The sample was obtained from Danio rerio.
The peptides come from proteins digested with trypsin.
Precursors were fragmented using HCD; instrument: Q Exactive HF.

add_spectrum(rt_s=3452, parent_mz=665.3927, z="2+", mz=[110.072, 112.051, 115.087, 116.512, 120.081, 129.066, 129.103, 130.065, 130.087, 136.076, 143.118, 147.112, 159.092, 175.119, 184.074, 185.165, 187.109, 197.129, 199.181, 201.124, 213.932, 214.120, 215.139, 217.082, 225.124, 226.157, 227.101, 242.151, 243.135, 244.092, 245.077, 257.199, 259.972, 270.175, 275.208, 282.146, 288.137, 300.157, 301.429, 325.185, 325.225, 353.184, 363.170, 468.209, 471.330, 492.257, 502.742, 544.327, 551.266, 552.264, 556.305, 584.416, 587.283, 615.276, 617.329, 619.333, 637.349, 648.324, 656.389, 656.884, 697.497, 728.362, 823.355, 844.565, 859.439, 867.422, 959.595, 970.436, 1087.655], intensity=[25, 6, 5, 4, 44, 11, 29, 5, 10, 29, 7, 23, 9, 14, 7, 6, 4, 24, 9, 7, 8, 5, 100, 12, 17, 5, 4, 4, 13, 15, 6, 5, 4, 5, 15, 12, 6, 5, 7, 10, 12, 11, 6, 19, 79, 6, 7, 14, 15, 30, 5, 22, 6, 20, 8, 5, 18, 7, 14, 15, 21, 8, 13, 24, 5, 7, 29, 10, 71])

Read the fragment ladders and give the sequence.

A precursor at m/z 665.3927 with charge 2+ means a neutral mass of 1328.771 Da.

y ladder as read from the C-terminus, with water plus a proton (19.018) as the base:
y1 147.112: +128.094 = K
y2 275.208: +128.096 = K
y4 471.330: +196.122 = possibly P + V
y5 584.416: +113.086 = L/I
y6 697.497: +113.081 = L/I
y7 844.565: +147.068 = F
y8 959.595: +115.030 = D
y? 1087.655: +128.060 = possibly Q, or A + G
Taking the last y ion from MH+ leaves 242.12 = possibly E + L/I, or K + N

We read the b series from the N-terminus, starting from a proton (1.007):
b2 243.135: +242.128 = possibly E + L/I, or K + N
b3 300.157: +57.022 = G

b 300.157 plus y 959.595 differs from the neutral mass plus two protons by 71.03 = A

Result: <gap 242.128>GADFLL<gap 196.122>KK, incomplete where a mass is shown. Leu and Ile weigh the same, so both are written L.

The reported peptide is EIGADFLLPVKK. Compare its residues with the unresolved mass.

242.128: EI, 242.127 by calculation
196.122: PV, 196.121 by calculation
The peptide's calculated mass is 1328.770 Da.

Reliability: 99%
Identified fragments: 215.139 -> a2+, 471.330 -> y4+, 1087.655 -> y10+, 120.081 -> F immonium, 959.595 -> y8+, 129.103 -> y1-H2O+, 844.565 -> y7+, 197.129 -> internal PV, 147.112 -> y1+, 584.416 -> y5+, 697.497 -> y6+, 615.276 -> b6-H2O+, 468.209 -> b5-H2O+, 225.124 -> b2-H2O+, 656.884 -> precursor-NH3++, 275.208 -> y2+, 244.092 -> internal GAD, 544.327 -> y10++, 656.389 -> precursor-H2O++, 243.135 -> b2+, 282.146 -> b3-H2O+, 325.225 -> internal PVK, 129.066 -> internal GA, 353.184 -> b4-H2O+, 130.087 -> y1-NH3+, 728.362 -> b7-H2O+, 257.199 -> y2-H2O+, 300.157 -> b3+, 242.151 -> internal IGA